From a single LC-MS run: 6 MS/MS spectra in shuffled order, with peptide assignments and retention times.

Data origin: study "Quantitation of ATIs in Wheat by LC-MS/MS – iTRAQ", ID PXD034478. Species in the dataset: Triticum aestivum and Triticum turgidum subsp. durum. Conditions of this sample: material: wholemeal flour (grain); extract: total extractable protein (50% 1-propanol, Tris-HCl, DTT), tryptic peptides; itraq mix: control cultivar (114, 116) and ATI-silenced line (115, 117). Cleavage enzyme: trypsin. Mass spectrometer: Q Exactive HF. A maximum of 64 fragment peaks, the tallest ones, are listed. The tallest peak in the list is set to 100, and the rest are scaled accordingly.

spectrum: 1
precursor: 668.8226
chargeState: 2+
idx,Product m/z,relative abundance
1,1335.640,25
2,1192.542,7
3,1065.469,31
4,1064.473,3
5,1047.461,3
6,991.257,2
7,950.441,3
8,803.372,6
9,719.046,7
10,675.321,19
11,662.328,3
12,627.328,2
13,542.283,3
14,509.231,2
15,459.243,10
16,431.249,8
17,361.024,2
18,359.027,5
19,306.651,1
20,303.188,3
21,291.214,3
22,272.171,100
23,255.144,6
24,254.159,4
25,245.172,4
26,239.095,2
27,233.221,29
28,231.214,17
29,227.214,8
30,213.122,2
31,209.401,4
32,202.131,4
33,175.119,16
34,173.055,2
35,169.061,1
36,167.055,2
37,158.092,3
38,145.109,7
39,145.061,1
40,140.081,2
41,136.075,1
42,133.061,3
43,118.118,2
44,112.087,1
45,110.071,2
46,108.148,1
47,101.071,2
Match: [iTRAQ4plex]-GAWTDQFDPR 99%
Annotated peaks: imm(Q) at 101.071 | imm(R-NH3) at 112.087 | whole tag at 145.109 | y1-NH3+ at 158.092 | y1+ at 175.119 | b1+ at 202.131 | a2+ at 245.172 | y2-H2O+ at 254.159 | y2-NH3+ at 255.144 | y2+ at 272.171 | a3+ at 431.249 | b3+ at 459.243 | b4-H2O+ at 542.283 | y5+ at 662.328 | b5+ at 675.321 | b6+ at 803.372 | b7+ at 950.441 | b8-H2O+ at 1047.461 | y8+ at 1064.473 | b8+ at 1065.469
RT: 36.8 min

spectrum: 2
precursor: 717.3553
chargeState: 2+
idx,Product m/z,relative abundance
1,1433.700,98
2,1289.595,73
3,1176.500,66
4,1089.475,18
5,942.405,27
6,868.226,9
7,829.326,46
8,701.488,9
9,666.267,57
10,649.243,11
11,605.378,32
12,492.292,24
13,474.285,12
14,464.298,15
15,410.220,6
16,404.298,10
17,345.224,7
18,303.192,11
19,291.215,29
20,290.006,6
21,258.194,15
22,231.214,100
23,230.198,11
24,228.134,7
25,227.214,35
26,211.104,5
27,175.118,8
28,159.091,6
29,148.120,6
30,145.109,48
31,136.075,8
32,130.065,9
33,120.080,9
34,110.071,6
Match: [iTRAQ4plex]-LSFLYPSC[Methylthio]TGR 99%
Annotated peaks: imm(F) at 120.080 | imm(Y) at 136.075 | whole tag at 145.109 | y1+ at 175.118 | a1+ at 230.198 | b1+ at 258.194 | b2+ at 345.224 | a3+ at 464.298 | b3-H2O+ at 474.285 | b3+ at 492.292 | b4+ at 605.378 | y6-NH3+ at 649.243 | y6+ at 666.267 | y7+ at 829.326 | y8+ at 942.405 | y9+ at 1089.475 | y10+ at 1176.500 | precursor+ at 1433.700
RT: 60.3 min

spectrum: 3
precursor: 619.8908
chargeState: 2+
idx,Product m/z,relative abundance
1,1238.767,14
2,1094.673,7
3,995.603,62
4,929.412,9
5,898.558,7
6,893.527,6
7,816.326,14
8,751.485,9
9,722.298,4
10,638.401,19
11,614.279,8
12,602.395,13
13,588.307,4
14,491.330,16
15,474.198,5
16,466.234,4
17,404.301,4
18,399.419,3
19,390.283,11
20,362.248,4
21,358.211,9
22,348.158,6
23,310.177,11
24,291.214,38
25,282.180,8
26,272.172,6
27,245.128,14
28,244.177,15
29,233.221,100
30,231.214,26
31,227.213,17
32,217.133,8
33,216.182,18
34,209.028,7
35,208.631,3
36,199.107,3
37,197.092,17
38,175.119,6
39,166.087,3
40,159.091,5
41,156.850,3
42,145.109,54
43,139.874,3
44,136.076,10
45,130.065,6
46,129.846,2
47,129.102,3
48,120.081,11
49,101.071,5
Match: [iTRAQ4plex]-VPFLFTVK[iTRAQ4plex] 99%
Annotated peaks: imm(F) at 120.081 | whole tag at 145.109 | a1+ at 216.182 | b1+ at 244.177 | y1+ at 291.214 | int(PFL) at 358.211 | y2+ at 390.283 | y3+ at 491.330 | y4+ at 638.401 | y5+ at 751.485 | y6+ at 898.558 | y7+ at 995.603 | precursor+ at 1238.767
RT: 61.9 min

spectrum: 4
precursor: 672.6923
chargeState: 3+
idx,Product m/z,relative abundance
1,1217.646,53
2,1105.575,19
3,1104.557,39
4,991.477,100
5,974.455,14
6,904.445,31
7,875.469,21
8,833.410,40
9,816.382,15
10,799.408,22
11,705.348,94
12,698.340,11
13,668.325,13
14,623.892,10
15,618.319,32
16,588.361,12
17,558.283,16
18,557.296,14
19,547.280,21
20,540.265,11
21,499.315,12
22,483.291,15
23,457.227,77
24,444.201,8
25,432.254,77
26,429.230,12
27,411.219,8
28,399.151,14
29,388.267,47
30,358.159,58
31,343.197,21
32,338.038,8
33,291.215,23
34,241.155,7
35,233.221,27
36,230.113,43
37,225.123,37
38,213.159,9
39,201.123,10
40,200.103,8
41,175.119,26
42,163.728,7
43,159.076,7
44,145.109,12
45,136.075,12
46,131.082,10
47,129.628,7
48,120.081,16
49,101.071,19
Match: [Acetyl]-SLDVTQILLSAQSADGSIR 99%
Annotated peaks: imm(Q) at 101.071 | int(SA-CO) at 131.082 | int(SA) at 159.076 | y1+ at 175.119 | int(AQ) at 200.103 | int(VT) at 201.123 | b2-H2O+ at 225.123 | int(TQ) at 230.113 | int(TQI) at 343.197 | b3+ at 358.159 | a4+ at 429.230 | y4+ at 432.254 | b4+ at 457.227 | b5-H2O+ at 540.265 | y5+ at 547.280 | y6+ at 618.319 | b6-H2O+ at 668.325 | y7+ at 705.348 | b7+ at 799.408 | y8-NH3+ at 816.382 | y8+ at 833.410 | y9+ at 904.445 | y10-NH3+ at 974.455 | y10+ at 991.477 | y11+ at 1104.557 | y12+ at 1217.646
RT: 76.2 min

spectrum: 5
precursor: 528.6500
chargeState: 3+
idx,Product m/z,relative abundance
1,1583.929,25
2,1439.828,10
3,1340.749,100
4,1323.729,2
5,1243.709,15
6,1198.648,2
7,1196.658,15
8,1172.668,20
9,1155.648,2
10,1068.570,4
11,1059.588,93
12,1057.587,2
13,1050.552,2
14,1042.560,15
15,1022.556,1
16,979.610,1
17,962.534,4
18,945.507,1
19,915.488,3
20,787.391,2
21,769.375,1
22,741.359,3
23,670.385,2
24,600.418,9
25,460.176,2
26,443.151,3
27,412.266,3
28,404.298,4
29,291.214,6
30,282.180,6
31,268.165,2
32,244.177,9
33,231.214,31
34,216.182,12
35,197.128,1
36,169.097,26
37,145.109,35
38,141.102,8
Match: [iTRAQ4plex]-VPALPGC[Methylthio]RPVLK[iTRAQ4plex] 99%
Annotated peaks: int(PA-CO) at 141.102 | whole tag at 145.109 | int(PA) at 169.097 | int(PV) at 197.128 | a1+ at 216.182 | b1+ at 244.177 | int(LPG) at 268.165 | int(PAL) at 282.180 | y1+ at 291.214 | y2+ at 404.298 | b3+ at 412.266 | int(PGC[Methylthio]R) at 460.176 | y4+ at 600.418 | y7-NH3+ at 945.507 | y7+ at 962.534 | y8-NH3+ at 1042.560 | y8+ at 1059.588 | y9-NH3+ at 1155.648 | y9+ at 1172.668 | y10+ at 1243.709 | y11-NH3+ at 1323.729 | y11+ at 1340.749 | precursor+ at 1583.929
RT: 46.2 min

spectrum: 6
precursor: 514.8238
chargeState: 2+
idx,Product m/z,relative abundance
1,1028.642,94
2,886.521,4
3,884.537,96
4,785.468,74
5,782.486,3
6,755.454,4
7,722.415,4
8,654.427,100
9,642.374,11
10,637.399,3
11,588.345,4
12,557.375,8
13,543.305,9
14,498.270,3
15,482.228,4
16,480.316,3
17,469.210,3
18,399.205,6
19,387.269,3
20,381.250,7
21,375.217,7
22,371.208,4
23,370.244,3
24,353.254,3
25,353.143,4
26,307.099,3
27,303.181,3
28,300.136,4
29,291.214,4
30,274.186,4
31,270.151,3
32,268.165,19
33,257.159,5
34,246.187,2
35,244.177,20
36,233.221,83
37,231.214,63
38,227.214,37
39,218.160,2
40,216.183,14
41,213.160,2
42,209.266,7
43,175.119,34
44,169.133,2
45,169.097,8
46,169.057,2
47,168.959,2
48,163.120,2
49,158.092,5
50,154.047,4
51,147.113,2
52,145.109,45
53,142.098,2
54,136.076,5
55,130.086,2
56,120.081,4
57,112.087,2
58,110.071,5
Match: [iTRAQ4plex]-VMPAVIVR 99%
Annotated peaks: imm(R-NH3) at 112.087 | whole tag at 145.109 | y1-NH3+ at 158.092 | y1+ at 175.119 | a1+ at 216.183 | b1+ at 244.177 | y2-NH3+ at 257.159 | int(PAV) at 268.165 | y2+ at 274.186 | int(MPA) at 300.136 | y3-NH3+ at 370.244 | b2+ at 375.217 | int(PAVI) at 381.250 | y3+ at 387.269 | int(MPAV) at 399.205 | int(PAVIV) at 480.316 | b4+ at 543.305 | y5+ at 557.375 | y6-NH3+ at 637.399 | b5+ at 642.374 | y6+ at 654.427 | b6+ at 755.454 | y7+ at 785.468 | precursor+ at 1028.642
RT: 33.9 min